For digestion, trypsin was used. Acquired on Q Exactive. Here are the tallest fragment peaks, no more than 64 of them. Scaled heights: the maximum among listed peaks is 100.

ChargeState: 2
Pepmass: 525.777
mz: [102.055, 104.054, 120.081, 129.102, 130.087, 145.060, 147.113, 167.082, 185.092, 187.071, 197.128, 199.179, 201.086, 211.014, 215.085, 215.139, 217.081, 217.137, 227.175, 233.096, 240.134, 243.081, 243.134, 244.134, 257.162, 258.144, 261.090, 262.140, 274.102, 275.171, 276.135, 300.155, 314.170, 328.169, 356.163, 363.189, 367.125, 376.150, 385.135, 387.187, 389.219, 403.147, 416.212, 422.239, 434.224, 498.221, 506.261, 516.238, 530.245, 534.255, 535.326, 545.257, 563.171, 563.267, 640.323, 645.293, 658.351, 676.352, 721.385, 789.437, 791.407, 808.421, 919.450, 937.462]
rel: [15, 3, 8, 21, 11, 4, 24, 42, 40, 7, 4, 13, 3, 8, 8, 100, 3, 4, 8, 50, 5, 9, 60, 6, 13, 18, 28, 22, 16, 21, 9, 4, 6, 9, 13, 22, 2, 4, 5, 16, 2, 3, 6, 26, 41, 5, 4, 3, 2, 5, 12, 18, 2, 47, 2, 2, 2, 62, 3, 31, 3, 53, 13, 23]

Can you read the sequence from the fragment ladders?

The precursor appears at m/z 525.777 with charge 2+; its neutral mass is 1049.539 Da.

y ions, from the C-terminus, starting at water plus a proton (19.018):
y1 147.113: +128.095 = K
y2 275.171: +128.058 = Q
y3 422.239: +147.068 = F
y4 535.326: +113.087 = L/I
y6 721.385: +186.059 = tentatively A + D, or E + G, order unknown
y7 808.421: +87.036 = S
y8 937.462: +129.041 = E
Spacing between the final y ion and MH+: 113.08 = L/I

b series, read from the N-terminus, beginning at a proton (1.007):
b2 243.134: +242.127 = tentatively E + L/I, or K + N, order unknown
b4 387.187: +144.053 = tentatively G + S, order unknown
b5 516.238: +129.051 = E

Joining the ladders at b 387.187 and y 721.385: 57.02 = G

The peptide IESGELFQK is the match, with a theoretical mass of 1049.539 Da. Telling L from I takes more than these masses.

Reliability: 0.99
Fragment assignments: y(1) 147.11 | y(2) 275.17 | y(3) 422.24 | y(4) 535.33 | y(6) 721.39 | y(7) 808.42 | y(8) 937.46 | b(2) 243.13 | b(4) 387.19 | b(5) 516.24 | y(1)-H2O 129.10 | y(1)-NH3 130.09 | y(2)-H2O 257.16 | y(2)-NH3 258.14 | y(8)-H2O 919.45 | b(5)-H2O 498.22 | a(2) 215.14 | int ESG 274.10 | int GEL 300.16 | int LFQ 389.22 | int ESGE 403.15 | imm(E) 102.06 | imm(F) 120.08